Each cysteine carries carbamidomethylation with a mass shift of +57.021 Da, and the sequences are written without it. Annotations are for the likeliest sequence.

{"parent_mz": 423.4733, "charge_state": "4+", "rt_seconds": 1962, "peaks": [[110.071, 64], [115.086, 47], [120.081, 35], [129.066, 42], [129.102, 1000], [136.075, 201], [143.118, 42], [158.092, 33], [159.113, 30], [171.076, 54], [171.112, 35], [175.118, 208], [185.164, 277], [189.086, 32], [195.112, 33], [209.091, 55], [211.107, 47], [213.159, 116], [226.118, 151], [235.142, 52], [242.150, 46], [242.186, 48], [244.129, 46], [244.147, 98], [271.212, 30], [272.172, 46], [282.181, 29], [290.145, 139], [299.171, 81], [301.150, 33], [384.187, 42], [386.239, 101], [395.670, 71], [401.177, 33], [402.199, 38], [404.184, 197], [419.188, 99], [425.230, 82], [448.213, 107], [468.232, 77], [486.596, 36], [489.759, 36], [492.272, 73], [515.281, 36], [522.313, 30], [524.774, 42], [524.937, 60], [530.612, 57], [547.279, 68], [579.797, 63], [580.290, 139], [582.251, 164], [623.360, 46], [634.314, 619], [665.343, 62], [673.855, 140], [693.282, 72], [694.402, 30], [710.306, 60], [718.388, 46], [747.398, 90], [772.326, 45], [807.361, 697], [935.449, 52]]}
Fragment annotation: 175.118 (y1 +R); 290.145 (y2 +D); 419.188 (y3 +E); 582.251 (y4 +Y); 710.306 (y5 +Q); 807.361 (y6 +P); 404.184 (y6++); 935.449 (y7 +K); 468.232 (y7++); 524.774 (y8++ +L); 673.855 (y11++ +GLQ); 492.272 (y12+++ +K); 530.612 (y13+++ +D); 402.199 (b4); 515.281 (b5 +L); 158.092 (y1-NH3); 401.177 (y3-H2O); 693.282 (y5-NH3); 395.670 (y6-NH3++); 579.797 (y9-H2O++); 580.290 (y9-NH3++); 665.343 (y11-NH3++); 384.187 (b4-H2O); 189.086 (a2); 143.118 (internal GL-CO); 171.112 (internal GL); 226.118 (internal PQ); 242.150 (internal LQ); 242.186 (internal LK); 244.129 (internal DK); 299.171 (internal GLQ); 301.150 (internal DKG); 136.075 (Y immonium)
Rank 1: TDKGLQLKPQYEDR, firm, 99%
Modified residues: none
Calculated mass: 1689.8686 Da
Mass error: -2.7 ppm
Matched intensity: 49%
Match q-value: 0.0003
Neutral mass: 1689.864 Da
Residues whose order the peaks leave open: none

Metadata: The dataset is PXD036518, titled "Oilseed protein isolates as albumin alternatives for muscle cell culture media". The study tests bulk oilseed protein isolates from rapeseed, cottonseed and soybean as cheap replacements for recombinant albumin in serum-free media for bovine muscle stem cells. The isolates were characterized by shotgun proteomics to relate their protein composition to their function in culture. Conditions of this sample: organism: Brassica napus; material: rapeseed protein isolate; extract: alkaline extraction, acid precipitation, soluble at pH 7.2, ultrafiltration 3 kDa. The protease here was trypsin. MS/MS on Orbitrap Exploris 480, fragmentation by HCD.